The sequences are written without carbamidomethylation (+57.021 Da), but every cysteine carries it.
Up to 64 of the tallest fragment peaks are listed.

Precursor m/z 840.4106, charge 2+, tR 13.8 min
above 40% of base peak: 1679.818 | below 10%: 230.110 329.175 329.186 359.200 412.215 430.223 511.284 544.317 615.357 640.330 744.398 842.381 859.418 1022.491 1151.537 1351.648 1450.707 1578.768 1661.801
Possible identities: {"TQVTVEYDEAGKPSR": "99%"}
Mods: none
Elemental formula: C71H114N20O27
Theoretical neutral mass: 1678.8162 Da
Share of listed intensity explained: 96%
Bonds covered: 11 of 14
Measured neutral mass: 1678.807 Da
Residues whose order the peaks leave open: G11-K12, P13-R15
Ions assigned: y3 (359.200) | y5 (544.317) | y6 (615.357) | y7 (744.398) | y8 (859.418) | y9 (1022.491) | y10 (1151.537) | y12 (1351.648) | y13 (1450.707) | y14 (1578.768) | b2 (230.110) | b3 (329.186) | b4 (430.223) | b4-H2O (412.215) | b5-H2O (511.284) | b6-H2O (640.330) | precursor (1679.818)

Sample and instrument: Digestion protease: trypsin.